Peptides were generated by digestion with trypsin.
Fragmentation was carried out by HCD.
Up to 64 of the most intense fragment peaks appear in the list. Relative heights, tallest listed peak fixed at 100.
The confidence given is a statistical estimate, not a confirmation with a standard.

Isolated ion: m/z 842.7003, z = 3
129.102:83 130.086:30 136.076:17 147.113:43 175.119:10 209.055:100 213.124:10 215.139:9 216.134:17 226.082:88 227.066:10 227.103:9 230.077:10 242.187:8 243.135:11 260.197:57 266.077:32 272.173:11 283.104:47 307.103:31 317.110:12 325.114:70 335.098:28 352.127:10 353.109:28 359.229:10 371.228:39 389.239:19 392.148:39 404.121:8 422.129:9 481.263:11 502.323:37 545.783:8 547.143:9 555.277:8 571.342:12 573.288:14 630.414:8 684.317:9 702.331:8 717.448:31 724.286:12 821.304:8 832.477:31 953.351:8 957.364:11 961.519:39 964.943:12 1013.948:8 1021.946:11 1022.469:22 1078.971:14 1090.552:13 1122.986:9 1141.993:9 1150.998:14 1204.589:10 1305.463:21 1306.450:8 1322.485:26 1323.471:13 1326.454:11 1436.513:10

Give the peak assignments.
147.113 [y1 +K], 260.197 [y2 +L], 389.239 [y3 +E], 502.323 [y4 +I], 630.414 [y5 +K], 717.448 [y6 +S], 359.229 [y6²⁺], 832.477 [y7 +D], 961.519 [y8 +E], 481.263 [y8²⁺], 1090.552 [y9 +E], 545.783 [y9²⁺], 1078.971 [y18²⁺], 1150.998 [y20²⁺ +GS], 226.082 [b2 +(-17.03)-QN], 283.104 [b3 +G], 957.364 [b9], 1322.485 [b12 +YSD], 129.102 [y1-H2O], 130.086 [y1-NH3], 242.187 [y2-H2O], 371.228 [y3-H2O], 1141.993 [y20-H2O²⁺], 209.055 [b2-NH3], 266.077 [b3-NH3], 352.127 [b4-H2O], 353.109 [b4-NH3], 1305.463 [b12-NH3], 215.139 [int. IE-CO], 216.134 [int. SK], 230.077 [int. ND], 243.135 [int. IE], 317.110 [int. SND], 136.076 [immonium Y]

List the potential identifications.
(-17.03)-QNGSNDSDRYSDNEEDSKIELK [99%]

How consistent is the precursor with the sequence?
Taking 842.7003 as the calculated m/z, the error equals 0.0 ppm.

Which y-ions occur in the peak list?
y1, y2, y3, y4, y5, y6, y7, y8, y9, y18 and y20.

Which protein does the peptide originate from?
Lamina-associated polypeptide 2, isoforms beta/gamma (TMPO, P42167), residues 174 to 195.

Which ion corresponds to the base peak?
The peak at m/z 209.055 comes from b2-NH3, that is, the first 2 residues (QN), charge 1+ after loss of ammonia.